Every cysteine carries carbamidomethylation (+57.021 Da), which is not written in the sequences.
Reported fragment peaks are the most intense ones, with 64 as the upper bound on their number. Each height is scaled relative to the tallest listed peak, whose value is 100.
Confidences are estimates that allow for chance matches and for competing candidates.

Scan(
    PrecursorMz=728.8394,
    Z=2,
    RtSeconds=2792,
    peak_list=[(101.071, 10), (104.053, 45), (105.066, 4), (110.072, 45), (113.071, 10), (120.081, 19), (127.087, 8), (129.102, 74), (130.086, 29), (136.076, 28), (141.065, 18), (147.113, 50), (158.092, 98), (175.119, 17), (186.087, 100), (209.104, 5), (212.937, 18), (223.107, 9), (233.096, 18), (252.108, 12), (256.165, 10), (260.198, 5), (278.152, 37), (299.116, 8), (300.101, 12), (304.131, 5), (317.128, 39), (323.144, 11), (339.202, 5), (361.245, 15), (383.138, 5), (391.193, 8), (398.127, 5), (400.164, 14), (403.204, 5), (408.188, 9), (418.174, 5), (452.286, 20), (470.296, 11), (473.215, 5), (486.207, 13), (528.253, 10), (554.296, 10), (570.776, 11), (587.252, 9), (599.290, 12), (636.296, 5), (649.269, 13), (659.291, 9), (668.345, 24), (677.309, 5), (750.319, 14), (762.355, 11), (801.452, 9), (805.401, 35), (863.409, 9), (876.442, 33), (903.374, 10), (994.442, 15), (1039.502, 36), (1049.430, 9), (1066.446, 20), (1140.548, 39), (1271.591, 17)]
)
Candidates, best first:
1) NAMTYAHNYLMK, 0.99
Mods: none | Molecular formula: C64H97N17O18S2 | Error: +0.2 ppm | Measured neutral mass: 1455.664 Da
Peak labels: 147.113 is y1, 278.152 is y2, 554.296 is y4, 668.345 is y5, 805.401 is y6, 403.204 is y6 2+, 876.442 is y7, 1039.502 is y8, 1140.548 is y9, 570.776 is y9 2+, 1271.591 is y10, 636.296 is y10 2+, 186.087 is b2, 317.128 is b3, 418.174 is b4, 903.374 is b8, 1066.446 is b9, 129.102 is y1-H2O, 130.086 is y1-NH3, 299.116 is b3-H2O, 300.101 is b3-NH3, 400.164 is b4-H2O, 1049.430 is b9-NH3, 158.092 is a2, 209.104 is internal AH, 233.096 is internal MT, 252.108 is internal HN, 304.131 is internal AMT, 323.144 is internal AHN, 473.215 is internal TYAH, 486.207 is internal YAHN, 528.253 is internal HNYL, 104.053 is imm M, 110.072 is imm H, 136.076 is imm Y

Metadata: The material is from Dreissena polymorpha. The protease here was trypsin. Instrument of acquisition: Q Exactive HF.